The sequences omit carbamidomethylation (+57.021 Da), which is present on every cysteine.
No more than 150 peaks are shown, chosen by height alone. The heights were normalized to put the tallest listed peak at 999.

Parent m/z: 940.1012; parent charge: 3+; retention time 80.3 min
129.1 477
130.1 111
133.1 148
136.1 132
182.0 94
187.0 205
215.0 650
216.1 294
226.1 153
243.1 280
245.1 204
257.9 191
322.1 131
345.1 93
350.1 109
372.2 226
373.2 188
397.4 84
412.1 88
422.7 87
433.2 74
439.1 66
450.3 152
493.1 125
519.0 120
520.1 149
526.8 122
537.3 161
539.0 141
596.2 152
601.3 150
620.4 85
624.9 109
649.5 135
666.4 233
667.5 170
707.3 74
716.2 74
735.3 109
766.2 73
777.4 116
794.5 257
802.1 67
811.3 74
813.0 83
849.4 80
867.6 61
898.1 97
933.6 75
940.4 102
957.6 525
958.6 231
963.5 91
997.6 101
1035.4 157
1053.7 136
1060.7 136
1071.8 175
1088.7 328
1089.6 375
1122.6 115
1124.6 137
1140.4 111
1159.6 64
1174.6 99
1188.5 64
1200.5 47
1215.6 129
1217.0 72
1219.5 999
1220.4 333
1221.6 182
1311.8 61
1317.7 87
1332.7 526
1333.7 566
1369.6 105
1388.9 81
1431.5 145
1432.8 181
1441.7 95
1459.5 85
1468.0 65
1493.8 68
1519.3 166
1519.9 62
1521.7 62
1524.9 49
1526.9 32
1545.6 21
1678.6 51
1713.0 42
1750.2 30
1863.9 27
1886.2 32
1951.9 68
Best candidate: ELFYKADGESCSVLMMYQESKFR
Certainty: firm
Elemental formula: C124H188N30O39S3
Precursor error: +0.2 ppm
Intensity explained: 43%
Bond coverage: 12 of 22
Species: Bos taurus
Neutral mass: 2817.282 Da
Residues whose order the peaks leave open: E1-L2, F3-D7, G8-E9, S10-V13, F22-R23
Peak annotations:
136.1,Imm-Y
215.0,a2
243.1,b2
322.1,y2
372.2,b3-18
433.2,y3-17
450.3,y3
537.3,y4
666.4,y5
777.4,y6-17
794.5,y6
849.4,b7-18
867.6,b7
957.6,y7
958.6,y7+i
1035.4,b9-18
1053.7,b9
1060.7,y18-18(2+)
1088.7,y8
1122.6,b10-18
1124.6,y19-18(2+)
1219.5,y9
1220.4,y9+i
1332.7,y10
1369.6,b12-18
1951.9,y16

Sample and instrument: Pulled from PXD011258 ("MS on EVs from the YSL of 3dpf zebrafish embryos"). The sample is from Danio rerio. The proteins underwent trypsin digestion. Spectra were acquired by HCD fragmentation; the instrument was LTQ Orbitrap. Fragments were measured at unit resolution, so match them within 0.5 m/z.